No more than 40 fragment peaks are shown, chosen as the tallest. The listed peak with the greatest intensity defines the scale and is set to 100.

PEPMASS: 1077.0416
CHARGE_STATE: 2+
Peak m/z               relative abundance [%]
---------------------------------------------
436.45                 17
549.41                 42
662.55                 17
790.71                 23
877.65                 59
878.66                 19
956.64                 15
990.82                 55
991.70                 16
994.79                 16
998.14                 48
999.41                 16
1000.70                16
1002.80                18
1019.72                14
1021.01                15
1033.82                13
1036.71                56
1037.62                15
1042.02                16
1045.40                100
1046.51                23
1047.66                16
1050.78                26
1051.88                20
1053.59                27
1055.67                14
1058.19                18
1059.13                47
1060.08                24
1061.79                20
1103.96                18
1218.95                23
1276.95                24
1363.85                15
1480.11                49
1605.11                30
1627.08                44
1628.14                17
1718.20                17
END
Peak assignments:
436.45	y3 +FNR
549.41	y4 +L
662.55	y5 +I
790.71	y6 +Q
877.65	y7 +S
990.82	y8 +L
1103.96	y9 +I
1218.95	y10 +D
1480.11	y12 +NM(ox)
1627.08	y13 +M(ox)
956.64	y16^2 +DGI
1050.78	b9
1276.95	b11 +IL
1363.85	b12 +S
1605.11	b14 +QI
1718.20	b15 +L
878.66	y7 13C
991.70	y8 13C
1051.88	b9 13C
1628.14	y13 13C
Call: LQDGIM(ox)NM(ox)DILSQILFNR
How sure: 99%
Modified residues: oxidation on M6 and oxidation on M8 | Molecular formula: C92H153N25O30S2 | Precursor mass error: +1.4 ppm | Cleavages seen: 11 of 17 | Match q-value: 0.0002 | Measured neutral mass: 2152.069 Da

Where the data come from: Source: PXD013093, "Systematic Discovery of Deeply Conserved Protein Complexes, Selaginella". The biological source of the sample is Selaginella moellendorffii. Conditions of this sample: run type: fraction series; material: green tissue; extract: native protein extract, size exclusion chromatography; fraction: SEC fraction 05. Protein cleavage by trypsin. The instrument in this experiment was Orbitrap Fusion Lumos. MS2 resolution: low (0.5 m/z tolerance).